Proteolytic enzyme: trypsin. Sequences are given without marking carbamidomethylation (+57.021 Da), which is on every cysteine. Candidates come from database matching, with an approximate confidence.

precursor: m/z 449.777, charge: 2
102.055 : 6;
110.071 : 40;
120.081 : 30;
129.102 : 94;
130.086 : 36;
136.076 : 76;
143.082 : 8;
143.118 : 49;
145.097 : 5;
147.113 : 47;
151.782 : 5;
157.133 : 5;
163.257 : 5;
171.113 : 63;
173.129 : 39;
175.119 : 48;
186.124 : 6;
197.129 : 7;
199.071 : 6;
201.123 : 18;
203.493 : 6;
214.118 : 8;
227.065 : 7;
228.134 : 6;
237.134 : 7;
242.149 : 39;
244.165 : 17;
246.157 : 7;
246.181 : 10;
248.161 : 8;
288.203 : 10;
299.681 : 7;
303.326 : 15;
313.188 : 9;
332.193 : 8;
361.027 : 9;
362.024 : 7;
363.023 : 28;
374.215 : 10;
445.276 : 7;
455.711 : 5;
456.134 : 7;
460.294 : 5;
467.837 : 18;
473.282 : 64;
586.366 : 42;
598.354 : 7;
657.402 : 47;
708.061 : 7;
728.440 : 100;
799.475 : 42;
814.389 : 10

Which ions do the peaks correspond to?
y1+ = 175.119; y2+ = 246.157; y3+ = 374.215; y4+ = 473.282; y5+ = 586.366; y6+ = 657.402; y7+ = 728.440; y8+ = 799.475; b2+ = 171.113; b3+ = 242.149; b4+ = 313.188; a2+ = 143.118; int AA = 143.082; int AAA = 214.118; int VQ = 228.134

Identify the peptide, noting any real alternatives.
#1 VAAAIVQAR, 0.99

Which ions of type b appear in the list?
b2, b3 and b4.

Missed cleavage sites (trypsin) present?
Missed cleavages: none.

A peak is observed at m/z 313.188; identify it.
m/z 313.188: b4+, the first 4 residues (VAAA), charge 1+.

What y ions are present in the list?
y1, y2, y3, y4, y5, y6, y7 and y8.